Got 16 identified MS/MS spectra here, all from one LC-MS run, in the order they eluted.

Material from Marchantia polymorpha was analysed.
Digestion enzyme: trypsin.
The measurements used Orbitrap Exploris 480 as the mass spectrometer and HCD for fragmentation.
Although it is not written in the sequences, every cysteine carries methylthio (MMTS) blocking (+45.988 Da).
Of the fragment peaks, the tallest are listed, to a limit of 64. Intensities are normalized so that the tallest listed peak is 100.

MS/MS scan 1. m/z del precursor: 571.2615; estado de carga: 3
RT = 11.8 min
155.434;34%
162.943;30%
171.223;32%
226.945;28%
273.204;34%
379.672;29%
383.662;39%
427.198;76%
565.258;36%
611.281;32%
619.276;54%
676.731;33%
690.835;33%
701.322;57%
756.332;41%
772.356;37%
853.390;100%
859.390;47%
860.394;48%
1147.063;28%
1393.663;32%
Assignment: RVDSNEASPHNSNER - fairly confident
Annotated peaks:
427.20  y7(2+)
565.26  p-H2O(3+)
619.28  y5
701.32  b6
756.33  y6
772.36  b7
853.39  y7
859.39  b8
860.39  b8 isotope

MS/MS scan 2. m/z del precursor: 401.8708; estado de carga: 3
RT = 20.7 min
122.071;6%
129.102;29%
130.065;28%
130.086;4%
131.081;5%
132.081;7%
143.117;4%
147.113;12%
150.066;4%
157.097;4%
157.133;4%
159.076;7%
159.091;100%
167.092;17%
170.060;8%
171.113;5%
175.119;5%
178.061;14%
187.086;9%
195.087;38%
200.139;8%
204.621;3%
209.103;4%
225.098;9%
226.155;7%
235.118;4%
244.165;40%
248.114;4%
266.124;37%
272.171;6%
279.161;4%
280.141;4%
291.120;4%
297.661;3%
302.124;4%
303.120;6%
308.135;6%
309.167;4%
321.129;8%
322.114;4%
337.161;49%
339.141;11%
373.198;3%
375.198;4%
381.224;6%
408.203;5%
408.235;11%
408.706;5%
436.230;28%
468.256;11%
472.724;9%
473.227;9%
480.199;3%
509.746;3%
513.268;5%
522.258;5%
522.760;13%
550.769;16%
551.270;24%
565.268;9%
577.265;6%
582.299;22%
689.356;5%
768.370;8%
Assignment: GHAAVWNSHPK - confident
Annotated peaks:
129.10  y1-H2O
130.09  y1-NH3
143.12  AV-CO internal
147.11  y1
159.09  imm(W)
167.09  a2
171.11  AV internal
195.09  b2
209.10  HA internal
225.10  SH internal
226.16  y2-H2O
235.12  HP internal
244.17  y2
248.11  b3-H2O
266.12  b3
280.14  HAA internal
309.17  a4
321.13  NSH-H2O internal
337.16  b4
339.14  NSH internal
381.22  y3
408.24  a5
436.23  b5
468.26  y4
565.27  y5-NH3
582.30  y5
768.37  y6

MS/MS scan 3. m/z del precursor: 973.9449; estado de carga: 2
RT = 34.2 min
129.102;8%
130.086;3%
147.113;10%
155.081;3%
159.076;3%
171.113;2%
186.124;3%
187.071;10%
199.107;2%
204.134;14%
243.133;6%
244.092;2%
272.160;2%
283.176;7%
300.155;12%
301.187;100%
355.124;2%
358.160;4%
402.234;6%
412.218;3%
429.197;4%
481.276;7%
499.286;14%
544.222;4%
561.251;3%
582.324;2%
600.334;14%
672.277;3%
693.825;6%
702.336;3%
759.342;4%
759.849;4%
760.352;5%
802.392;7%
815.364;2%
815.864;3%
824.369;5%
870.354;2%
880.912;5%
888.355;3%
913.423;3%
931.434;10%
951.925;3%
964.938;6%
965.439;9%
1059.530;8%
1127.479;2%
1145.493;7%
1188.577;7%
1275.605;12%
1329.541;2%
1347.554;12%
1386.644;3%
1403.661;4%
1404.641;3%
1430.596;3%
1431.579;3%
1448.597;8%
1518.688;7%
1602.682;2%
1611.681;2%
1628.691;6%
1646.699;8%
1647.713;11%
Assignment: GEIEDQSEKESDTPTPGK - confident
Annotated peaks:
129.10  y1-H2O
130.09  y1-NH3
147.11  y1
155.08  PG internal
159.08  a2
171.11  TP-CO internal
186.12  y2-H2O
187.07  b2
199.11  TP internal
204.13  y2
243.13  EI internal
244.09  DQ internal
272.16  a3
283.18  y3-H2O
300.16  b3
301.19  y3
358.16  IED internal
402.23  y4
429.20  b4
481.28  y5-H2O
499.29  y5
544.22  b5
582.32  y6-H2O
600.33  y6
672.28  b6
693.83  y13-NH3(2+)
702.34  y13(2+)
759.85  y14(2+)
760.35  y14(2+) isotope
802.39  y8
815.36  y15-H2O(2+)
815.86  y15-NH3(2+)
824.37  y15(2+)
870.35  b8-H2O
880.91  y16(2+)
888.36  b8
913.42  y9-H2O
931.43  y9
964.94  p-H2O(2+)
965.44  p-H2O(2+) isotope
1059.53  y10
1127.48  b10-H2O
1145.49  b10
1188.58  y11
1275.61  y12
1329.54  b12-H2O
1347.55  b12
1386.64  y13-NH3
1403.66  y13
1430.60  b13-H2O
1431.58  b13-NH3
1448.60  b13
1518.69  y14
1628.69  b15-H2O
1646.70  b15
1647.71  b15 isotope

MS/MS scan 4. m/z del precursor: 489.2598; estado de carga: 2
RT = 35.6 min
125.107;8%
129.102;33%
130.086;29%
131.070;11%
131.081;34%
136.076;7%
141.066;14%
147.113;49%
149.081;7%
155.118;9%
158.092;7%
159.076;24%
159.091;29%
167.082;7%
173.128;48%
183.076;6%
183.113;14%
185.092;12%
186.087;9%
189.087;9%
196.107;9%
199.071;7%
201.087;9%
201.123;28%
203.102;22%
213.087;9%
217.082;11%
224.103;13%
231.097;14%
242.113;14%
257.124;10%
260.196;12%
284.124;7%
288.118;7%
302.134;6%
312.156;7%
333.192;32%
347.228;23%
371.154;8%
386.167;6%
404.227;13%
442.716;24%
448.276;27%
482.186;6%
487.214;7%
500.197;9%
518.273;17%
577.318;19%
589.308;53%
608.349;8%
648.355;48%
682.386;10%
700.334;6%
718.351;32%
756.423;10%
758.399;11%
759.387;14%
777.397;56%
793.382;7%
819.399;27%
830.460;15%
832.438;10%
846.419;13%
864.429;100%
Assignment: LSEAETSLK - confident
Annotated peaks:
129.10  y1-H2O
130.09  y1-NH3
147.11  y1
173.13  a2
183.08  EA-H2O internal
183.11  b2-H2O
189.09  TS internal
199.07  SE-H2O internal
201.09  EA internal
201.12  b2
203.10  ET-CO internal
213.09  ET-H2O internal
217.08  SE internal
231.10  ET internal
260.20  y2
284.12  AET-H2O internal
288.12  SEA internal
302.13  AET internal
312.16  b3-H2O
347.23  y3
448.28  y4
577.32  y5
648.36  y6
759.39  y7-H2O
777.40  y7
846.42  y8-H2O
864.43  y8

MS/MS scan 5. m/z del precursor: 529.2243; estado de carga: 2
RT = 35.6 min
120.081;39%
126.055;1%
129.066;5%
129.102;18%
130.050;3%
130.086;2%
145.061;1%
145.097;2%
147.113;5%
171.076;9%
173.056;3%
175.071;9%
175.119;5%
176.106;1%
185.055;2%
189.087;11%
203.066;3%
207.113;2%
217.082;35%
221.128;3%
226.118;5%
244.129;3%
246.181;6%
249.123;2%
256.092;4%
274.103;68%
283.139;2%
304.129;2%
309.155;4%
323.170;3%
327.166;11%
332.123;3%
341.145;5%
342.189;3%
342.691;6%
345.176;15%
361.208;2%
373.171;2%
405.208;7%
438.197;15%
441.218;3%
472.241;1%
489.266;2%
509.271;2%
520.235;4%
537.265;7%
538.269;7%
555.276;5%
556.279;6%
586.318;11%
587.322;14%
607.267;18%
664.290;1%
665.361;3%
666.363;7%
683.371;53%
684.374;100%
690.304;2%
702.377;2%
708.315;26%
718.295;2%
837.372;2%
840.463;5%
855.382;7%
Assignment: DSFTSDTER - confident
Annotated peaks:
120.08  imm(F)
175.07  a2
175.12  y1
185.06  b2-H2O
203.07  b2
332.12  b3-H2O
405.21  y3
520.24  y4
607.27  y5
690.30  y6-H2O
708.32  y6
837.37  y7-H2O
855.38  y7
Looks chimeric with: TDGVPPQDVK (2+), giving y1 147.11, b2 217.08, y2 246.18, b3 274.10, y3 361.21, b4 373.17, y4 489.27, y5 586.32, y6 683.37

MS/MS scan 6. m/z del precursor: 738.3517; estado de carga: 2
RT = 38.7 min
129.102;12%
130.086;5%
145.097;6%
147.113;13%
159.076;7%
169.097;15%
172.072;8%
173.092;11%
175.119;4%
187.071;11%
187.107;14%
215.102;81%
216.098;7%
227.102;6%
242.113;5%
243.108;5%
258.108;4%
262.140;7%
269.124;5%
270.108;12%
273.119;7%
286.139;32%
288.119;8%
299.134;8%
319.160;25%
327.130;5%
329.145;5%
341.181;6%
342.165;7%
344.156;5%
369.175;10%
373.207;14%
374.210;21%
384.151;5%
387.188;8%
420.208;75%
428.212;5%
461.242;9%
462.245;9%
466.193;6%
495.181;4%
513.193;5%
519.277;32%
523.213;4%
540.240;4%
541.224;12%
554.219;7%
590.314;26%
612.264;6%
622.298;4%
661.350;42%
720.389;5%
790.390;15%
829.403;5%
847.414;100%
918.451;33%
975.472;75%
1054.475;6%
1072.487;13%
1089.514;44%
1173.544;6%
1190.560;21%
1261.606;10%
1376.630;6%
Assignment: VDATNGAGEAAVTGDK - confident
Annotated peaks:
129.10  y1-H2O
130.09  y1-NH3
145.10  AT-CO internal
147.11  y1
159.08  TG internal
172.07  NG internal
173.09  AT internal
187.07  DA internal
187.11  a2
215.10  b2
216.10  TN internal
243.11  NGA internal
258.11  AGE internal
262.14  y2
270.11  DAT-H2O internal
273.12  TNG internal
286.14  b3
288.12  DAT internal
319.16  y3
329.15  AGEA internal
344.16  ATNG internal
369.18  b4-H2O
387.19  b4
420.21  y4
519.28  y5
540.24  b6-H2O
541.22  b6-NH3
590.31  y6
612.26  b7-NH3
622.30  y14-H2O(2+)
661.35  y7
790.39  y8
829.40  y9-H2O
847.41  y9
918.45  y10
975.47  y11
1072.49  y12-NH3
1089.51  y12
1173.54  y13-NH3
1190.56  y13
1261.61  y14
1376.63  y15

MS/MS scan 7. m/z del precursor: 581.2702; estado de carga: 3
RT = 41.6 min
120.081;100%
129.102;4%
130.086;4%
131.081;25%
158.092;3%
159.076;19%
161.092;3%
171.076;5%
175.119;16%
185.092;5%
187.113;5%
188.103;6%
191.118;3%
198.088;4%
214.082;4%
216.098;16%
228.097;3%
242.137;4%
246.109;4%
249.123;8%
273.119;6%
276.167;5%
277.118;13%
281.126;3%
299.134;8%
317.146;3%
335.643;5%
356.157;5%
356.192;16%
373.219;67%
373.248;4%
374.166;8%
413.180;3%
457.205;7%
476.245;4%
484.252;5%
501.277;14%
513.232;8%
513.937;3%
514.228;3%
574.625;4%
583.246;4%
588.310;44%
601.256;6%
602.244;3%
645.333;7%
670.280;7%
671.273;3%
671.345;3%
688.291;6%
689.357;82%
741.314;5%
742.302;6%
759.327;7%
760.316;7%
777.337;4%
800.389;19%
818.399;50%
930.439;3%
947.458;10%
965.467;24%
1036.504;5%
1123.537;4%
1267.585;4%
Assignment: SANTTGSSAFETSQPTR - confident
Annotated peaks:
120.08  imm(F)
131.08  a2
158.09  y1-NH3
159.08  b2
175.12  y1
187.11  y3(2+)
188.10  NT-CO internal
198.09  NT-H2O internal
216.10  NT internal
228.10  TGS-H2O internal
242.14  y4-H2O(2+)
246.11  TGS internal
249.12  FE-CO internal
273.12  b3
276.17  y2
277.12  FE internal
299.13  NTT-H2O internal
317.15  NTT internal
356.16  b4-H2O
356.19  y3-NH3
373.22  y3
374.17  b4
457.21  b5-H2O
484.25  y4-NH3
501.28  y4
514.23  b6-H2O
588.31  y5
601.26  b7-H2O
602.24  b7-NH3
671.35  y6-H2O
688.29  b8-H2O
689.36  y6
759.33  b9-H2O
760.32  b9-NH3
777.34  b9
800.39  y7-H2O
818.40  y7
947.46  y8-H2O
965.47  y8
1036.50  y9
1123.54  y10
1267.59  y12

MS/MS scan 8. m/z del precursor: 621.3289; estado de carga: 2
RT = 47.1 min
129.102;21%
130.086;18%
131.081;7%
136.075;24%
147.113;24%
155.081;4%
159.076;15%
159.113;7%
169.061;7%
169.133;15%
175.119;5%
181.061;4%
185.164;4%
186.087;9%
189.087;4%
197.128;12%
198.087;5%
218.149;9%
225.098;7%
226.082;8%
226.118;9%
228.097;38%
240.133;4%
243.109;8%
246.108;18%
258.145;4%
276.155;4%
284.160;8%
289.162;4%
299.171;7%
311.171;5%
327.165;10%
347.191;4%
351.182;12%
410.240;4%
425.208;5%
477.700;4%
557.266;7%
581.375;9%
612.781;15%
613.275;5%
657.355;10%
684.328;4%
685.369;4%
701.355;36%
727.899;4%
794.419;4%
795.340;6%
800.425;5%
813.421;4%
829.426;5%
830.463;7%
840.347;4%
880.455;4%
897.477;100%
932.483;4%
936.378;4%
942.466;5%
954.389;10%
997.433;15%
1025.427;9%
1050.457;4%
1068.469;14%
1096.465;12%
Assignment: SASVPVPVSENR - confident
Annotated peaks:
131.08  a2
159.08  b2
175.12  y1
228.10  b3-H2O
240.13  ASV-H2O internal
246.11  b3
258.15  ASV internal
284.16  SVP internal
289.16  y2
327.17  b4-H2O
351.18  y6(2+)
684.33  y6-NH3
701.36  y6
800.43  y7
880.46  y8-NH3
897.48  y8

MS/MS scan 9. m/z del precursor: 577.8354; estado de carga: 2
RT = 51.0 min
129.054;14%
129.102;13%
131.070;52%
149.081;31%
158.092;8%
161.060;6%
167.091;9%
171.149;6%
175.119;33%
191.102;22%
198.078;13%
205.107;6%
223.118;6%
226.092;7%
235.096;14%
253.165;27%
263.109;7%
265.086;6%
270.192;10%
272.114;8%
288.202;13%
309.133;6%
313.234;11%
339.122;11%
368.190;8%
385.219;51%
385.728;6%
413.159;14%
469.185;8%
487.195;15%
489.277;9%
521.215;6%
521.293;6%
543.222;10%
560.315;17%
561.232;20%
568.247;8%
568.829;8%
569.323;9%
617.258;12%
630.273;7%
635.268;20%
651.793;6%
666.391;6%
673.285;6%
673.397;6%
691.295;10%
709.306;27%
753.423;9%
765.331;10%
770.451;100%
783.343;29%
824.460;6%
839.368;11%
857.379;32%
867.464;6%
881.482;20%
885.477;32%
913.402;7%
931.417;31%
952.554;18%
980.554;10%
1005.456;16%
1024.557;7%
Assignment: LRDPLASAGVR - confident
Annotated peaks:
158.09  y1-NH3
175.12  y1
253.17  b2-NH3
270.19  b2
368.19  b3-NH3
385.22  b3
385.73  y8(2+)
489.28  y5
521.29  y10(2+)
560.32  y6
568.83  p-H2O(2+)
569.32  p-NH3(2+)
666.39  b6
673.40  y7
753.42  b7
770.45  y8
824.46  b8
867.46  y9-H2O
881.48  b9
885.48  y9
952.55  a10
980.55  b10
1024.56  y10-NH3

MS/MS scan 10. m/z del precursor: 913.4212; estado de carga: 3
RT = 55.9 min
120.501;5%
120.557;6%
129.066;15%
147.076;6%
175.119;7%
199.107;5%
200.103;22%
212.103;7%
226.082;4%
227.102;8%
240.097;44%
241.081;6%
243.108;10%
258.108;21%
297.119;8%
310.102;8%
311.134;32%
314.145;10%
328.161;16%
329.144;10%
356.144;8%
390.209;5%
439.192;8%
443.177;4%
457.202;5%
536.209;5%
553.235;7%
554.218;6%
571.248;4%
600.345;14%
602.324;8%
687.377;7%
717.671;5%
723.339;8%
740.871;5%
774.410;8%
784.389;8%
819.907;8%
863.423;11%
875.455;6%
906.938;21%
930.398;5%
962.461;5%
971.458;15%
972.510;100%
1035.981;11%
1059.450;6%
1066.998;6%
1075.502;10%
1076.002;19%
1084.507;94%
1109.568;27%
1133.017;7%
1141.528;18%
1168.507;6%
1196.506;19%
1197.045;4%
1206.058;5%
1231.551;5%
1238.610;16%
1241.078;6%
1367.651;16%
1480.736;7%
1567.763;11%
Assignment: EQAQNPEESSASLEEHPTSSPLSQR - confident
Annotated peaks:
175.12  y1
199.11  PT internal
200.10  QA internal
212.10  NP internal
227.10  PE internal
240.10  b2-H2O
241.08  b2-NH3
243.11  QN internal
258.11  b2
311.13  b3-H2O
314.15  AQN internal
328.16  QAQ internal
329.14  b3
356.14  PEE internal
390.21  y3
439.19  b4-H2O
443.18  PEES internal
457.20  b4
553.24  b5-H2O
554.22  b5-NH3
571.25  b5
600.35  y5
687.38  y6
740.87  y13(2+)
774.41  y7
784.39  y14(2+)
819.91  y15(2+)
863.42  y16(2+)
875.46  y8
906.94  y17(2+)
962.46  y18-H2O(2+)
971.46  y18(2+)
972.51  y9
1035.98  y19(2+)
1075.50  y20-H2O(2+)
1076.00  y20-NH3(2+)
1084.51  y20(2+)
1109.57  y10
1133.02  y21-NH3(2+)
1141.53  y21(2+)
1197.05  y22-NH3(2+)
1238.61  y11
1241.08  y23(2+)
1367.65  y12
1480.74  y13
1567.76  y14

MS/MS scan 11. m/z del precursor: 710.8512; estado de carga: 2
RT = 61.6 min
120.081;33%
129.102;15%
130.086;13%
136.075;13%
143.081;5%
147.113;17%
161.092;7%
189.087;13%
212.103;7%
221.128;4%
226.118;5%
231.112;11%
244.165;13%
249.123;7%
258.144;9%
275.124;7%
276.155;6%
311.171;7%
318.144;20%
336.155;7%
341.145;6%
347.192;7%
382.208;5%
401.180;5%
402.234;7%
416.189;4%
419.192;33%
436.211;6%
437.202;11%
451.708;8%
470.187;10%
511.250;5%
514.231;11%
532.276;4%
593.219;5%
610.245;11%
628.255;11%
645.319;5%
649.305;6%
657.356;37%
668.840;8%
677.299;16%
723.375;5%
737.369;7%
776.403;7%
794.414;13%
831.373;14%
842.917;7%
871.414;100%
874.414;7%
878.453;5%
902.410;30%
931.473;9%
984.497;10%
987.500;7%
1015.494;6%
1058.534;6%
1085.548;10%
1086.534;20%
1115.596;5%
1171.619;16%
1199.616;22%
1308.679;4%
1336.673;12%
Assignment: TSFTIPENESAPK - confident
Annotated peaks:
120.08  imm(F)
129.10  y1-H2O
130.09  y1-NH3
147.11  y1
161.09  a2
189.09  b2
221.13  FT-CO internal
231.11  FT-H2O internal
244.17  y2
249.12  FT internal
318.14  b3-H2O
336.16  b3
341.15  PEN internal
402.23  y4
419.19  b4-H2O
436.21  y8(2+)
437.20  b4
470.19  PENE internal
532.28  b5-H2O
628.26  PENESA internal
645.32  y6
871.41  y8
984.50  y9
1085.55  y10
Looks chimeric with: RDQNYPGAIAIHHPNVAEK (3+), giving y2 276.16, y3 347.19, y6 657.36, b5 677.30, y7 794.41, b7 831.37, b8 902.41, y8 931.47, b9 1015.49, b10 1086.53, y10 1115.60, b11 1199.62, b12 1336.67

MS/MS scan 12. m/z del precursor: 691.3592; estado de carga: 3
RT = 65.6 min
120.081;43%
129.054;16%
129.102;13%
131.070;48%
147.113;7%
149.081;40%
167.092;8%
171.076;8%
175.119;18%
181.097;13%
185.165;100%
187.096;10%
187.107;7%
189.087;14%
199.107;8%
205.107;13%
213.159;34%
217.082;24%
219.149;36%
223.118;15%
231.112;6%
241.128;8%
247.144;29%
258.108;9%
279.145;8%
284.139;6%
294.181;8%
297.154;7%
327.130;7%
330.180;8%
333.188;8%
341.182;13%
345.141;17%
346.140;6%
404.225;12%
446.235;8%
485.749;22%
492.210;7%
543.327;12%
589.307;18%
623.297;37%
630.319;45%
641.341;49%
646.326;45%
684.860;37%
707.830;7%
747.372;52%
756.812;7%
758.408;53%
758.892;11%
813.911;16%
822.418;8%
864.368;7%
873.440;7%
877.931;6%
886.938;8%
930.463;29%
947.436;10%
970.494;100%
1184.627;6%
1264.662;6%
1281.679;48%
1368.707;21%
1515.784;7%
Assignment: LVSEQFSPTLPDKPSPSSR - confident
Annotated peaks:
120.08  imm(F)
175.12  y1
181.10  PT-H2O internal
185.17  a2
187.11  VS internal
189.09  SE-CO internal
199.11  PT internal
213.16  b2
217.08  SE internal
258.11  EQ internal
327.13  SEQ-H2O internal
341.18  PDK internal
345.14  SEQ internal
446.24  y4
485.75  y9(2+)
492.21  SEQF internal
630.32  y6
641.34  y12(2+)
684.86  y13(2+)
758.41  y7
813.91  b15(2+)
822.42  y15(2+)
873.44  y8
877.93  y16-H2O(2+)
886.94  y16(2+)
930.46  y17(2+)
970.49  y9
1184.63  y11
1264.66  y12-NH3
1281.68  y12
1368.71  y13
1515.78  y14

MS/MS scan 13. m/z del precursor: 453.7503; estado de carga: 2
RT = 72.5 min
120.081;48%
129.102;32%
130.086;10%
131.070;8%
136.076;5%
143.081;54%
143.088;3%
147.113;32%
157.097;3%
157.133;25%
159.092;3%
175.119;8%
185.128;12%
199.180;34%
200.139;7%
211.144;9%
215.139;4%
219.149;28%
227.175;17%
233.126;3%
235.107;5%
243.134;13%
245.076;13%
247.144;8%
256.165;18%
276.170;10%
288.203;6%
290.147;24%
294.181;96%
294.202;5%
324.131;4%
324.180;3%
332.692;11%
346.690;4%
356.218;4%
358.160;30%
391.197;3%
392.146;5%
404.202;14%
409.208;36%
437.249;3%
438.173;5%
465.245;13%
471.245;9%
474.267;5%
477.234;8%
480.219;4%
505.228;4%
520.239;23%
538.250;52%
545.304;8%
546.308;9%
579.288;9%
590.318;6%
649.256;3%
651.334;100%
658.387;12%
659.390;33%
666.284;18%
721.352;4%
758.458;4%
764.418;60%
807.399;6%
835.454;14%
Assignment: AALLEDFK - confident
Annotated peaks:
120.08  imm(F)
129.10  y1-H2O
130.09  y1-NH3
143.08  b2
147.11  y1
157.13  AL-CO internal
185.13  AL internal
199.18  LL-CO internal
215.14  LE-CO internal
227.18  LL internal
243.13  LE internal
245.08  ED internal
256.17  b3
276.17  y2-H2O
294.18  y2
356.22  LLE internal
358.16  LED internal
391.20  y3-H2O
392.15  EDF internal
409.21  y3
471.25  LLED internal
505.23  LEDF internal
520.24  y4-H2O
538.25  y4
651.33  y5
764.42  y6
835.45  y7

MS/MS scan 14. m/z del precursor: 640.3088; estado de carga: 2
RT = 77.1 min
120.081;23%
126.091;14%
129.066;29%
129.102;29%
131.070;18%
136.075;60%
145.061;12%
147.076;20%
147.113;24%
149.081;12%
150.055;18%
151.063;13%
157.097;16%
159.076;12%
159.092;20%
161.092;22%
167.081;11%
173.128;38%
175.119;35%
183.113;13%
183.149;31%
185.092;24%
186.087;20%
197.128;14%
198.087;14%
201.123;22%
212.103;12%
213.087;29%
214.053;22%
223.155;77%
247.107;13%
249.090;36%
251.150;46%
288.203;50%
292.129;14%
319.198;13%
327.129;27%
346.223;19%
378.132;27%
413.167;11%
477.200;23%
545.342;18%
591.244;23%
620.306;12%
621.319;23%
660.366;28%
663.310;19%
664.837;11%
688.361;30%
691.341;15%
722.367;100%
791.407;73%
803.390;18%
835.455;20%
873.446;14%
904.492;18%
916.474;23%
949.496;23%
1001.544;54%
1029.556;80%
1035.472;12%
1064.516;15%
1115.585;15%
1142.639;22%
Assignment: GSADNITCVVVR - fairly confident
Annotated peaks:
145.06  b2
175.12  y1
198.09  b3-H2O
621.32  y5
722.37  y6
835.46  y7
949.50  y8
1064.52  y9

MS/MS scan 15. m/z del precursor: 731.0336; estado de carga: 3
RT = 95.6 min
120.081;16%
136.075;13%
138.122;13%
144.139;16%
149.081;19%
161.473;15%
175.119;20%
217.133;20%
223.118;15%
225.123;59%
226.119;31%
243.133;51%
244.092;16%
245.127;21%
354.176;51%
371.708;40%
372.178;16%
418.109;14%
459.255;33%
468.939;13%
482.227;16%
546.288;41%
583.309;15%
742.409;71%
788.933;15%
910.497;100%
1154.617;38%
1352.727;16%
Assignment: [+42.0106]-SLENPQQPTPFPAPVSPQSK - fairly confident
Annotated peaks:
120.08  imm(F)
217.13  PF-CO internal
225.12  b2-H2O
226.12  PQ internal
243.13  b2
244.09  EN internal
245.13  PF internal
354.18  PQQ internal
371.71  y7(2+)
372.18  b3
459.26  y4
546.29  y5
742.41  y7
910.50  y9
1154.62  y11
1352.73  y13

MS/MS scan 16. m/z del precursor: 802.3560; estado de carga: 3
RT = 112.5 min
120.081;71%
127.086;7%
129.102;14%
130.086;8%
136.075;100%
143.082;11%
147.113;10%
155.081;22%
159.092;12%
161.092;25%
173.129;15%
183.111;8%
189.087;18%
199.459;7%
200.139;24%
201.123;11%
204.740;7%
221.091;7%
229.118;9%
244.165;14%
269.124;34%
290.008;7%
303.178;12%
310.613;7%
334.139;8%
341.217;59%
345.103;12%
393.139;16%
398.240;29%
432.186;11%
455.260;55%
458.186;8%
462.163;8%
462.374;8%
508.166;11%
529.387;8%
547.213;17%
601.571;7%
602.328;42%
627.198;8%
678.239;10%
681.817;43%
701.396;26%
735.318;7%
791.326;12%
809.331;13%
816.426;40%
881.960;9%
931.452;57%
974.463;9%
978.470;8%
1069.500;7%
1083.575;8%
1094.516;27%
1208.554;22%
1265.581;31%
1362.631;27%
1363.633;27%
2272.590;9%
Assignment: STYGGDDLFSPGNYDDVFGGPPK - confident
Annotated peaks:
120.08  imm(F)
127.09  PG-CO internal
129.10  y1-H2O
130.09  y1-NH3
136.08  imm(Y)
147.11  y1
155.08  PG internal
161.09  a2
189.09  b2
201.12  DL-CO internal
221.09  YG internal
229.12  DL internal
244.17  y2
269.12  PGN internal
334.14  b3-H2O
341.22  y3
345.10  GGDD internal
393.14  NYD internal
398.24  y4
432.19  PGNY internal
455.26  y5
508.17  NYDD internal
547.21  PGNYD internal
602.33  y6
678.24  b7-H2O
681.82  y13(2+)
701.40  y7
791.33  b8-H2O
809.33  b8
816.43  y8
931.45  y9
1094.52  y10
1208.55  y11
1265.58  y12
1362.63  y13
1363.63  y13 isotope